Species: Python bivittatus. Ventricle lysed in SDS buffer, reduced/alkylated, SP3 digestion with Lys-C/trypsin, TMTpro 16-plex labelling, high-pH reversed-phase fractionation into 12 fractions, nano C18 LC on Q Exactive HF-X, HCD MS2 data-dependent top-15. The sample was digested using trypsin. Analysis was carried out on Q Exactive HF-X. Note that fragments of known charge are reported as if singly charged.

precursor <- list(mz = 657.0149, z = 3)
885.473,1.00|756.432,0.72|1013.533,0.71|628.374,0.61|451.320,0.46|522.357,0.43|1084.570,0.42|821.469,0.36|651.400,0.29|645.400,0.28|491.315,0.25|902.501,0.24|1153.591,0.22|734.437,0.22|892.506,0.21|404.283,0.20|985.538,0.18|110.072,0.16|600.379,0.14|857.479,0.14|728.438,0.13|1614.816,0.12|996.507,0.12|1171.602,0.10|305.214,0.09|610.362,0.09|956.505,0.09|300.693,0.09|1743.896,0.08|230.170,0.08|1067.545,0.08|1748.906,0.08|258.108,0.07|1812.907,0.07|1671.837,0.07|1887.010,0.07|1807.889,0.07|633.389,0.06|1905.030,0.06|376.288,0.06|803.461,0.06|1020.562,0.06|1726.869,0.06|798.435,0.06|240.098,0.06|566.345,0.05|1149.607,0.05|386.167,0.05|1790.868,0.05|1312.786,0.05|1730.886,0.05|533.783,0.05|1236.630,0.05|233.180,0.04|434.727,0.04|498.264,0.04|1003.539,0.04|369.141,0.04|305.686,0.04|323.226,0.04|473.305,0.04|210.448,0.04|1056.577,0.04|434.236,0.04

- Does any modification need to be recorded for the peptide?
  Yes, this peptide carries a TMTpro tag on the N-terminus, oxidation on M9 and a TMTpro tag on K12.

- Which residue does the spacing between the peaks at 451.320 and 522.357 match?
  The distance between the peaks is 71.037, which fits the residue mass of alanine (A), 71.037.

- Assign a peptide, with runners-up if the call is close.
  {"(+304.21)-VSHQEQASM(+15.99)EAK(+304.21)": "99%"}

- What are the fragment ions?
  y1 = 451.320, y2 = 522.357, y3 = 651.400, y4 = 798.435, y6 = 956.505, b1 = 404.283, b2 = 491.315, b3 = 628.374, b4 = 756.432, b5 = 885.473, b6 = 1013.533, b7 = 1084.570, b8 = 1171.602, y3-H2O = 633.389, y4-CH4SO = 734.437, y5-CH4SO = 821.469, y6-CH4SO = 892.506, y7-CH4SO = 1020.562, y8-CH4SO = 1149.607, b2-H2O = 473.305, b3-H2O = 610.362, b3-H2O²⁺ = 305.686, b5-H2O²⁺ = 434.236, b5-NH3²⁺ = 434.727, b6-NH3 = 996.507, b6-H2O²⁺ = 498.264, b7-NH3 = 1067.545, b7-H2O²⁺ = 533.783, b8-H2O = 1153.591, a1 = 376.288, a3 = 600.379, a4 = 728.438, a5 = 857.479, a6 = 985.538, a7 = 1056.577, int QE-H2O = 240.098, int QE = 258.108, int QEQ = 386.167, Imm-H = 110.072, cleaved tag = 305.214

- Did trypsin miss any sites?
  None present.

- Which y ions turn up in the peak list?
  y1, y2, y3, y4 and y6.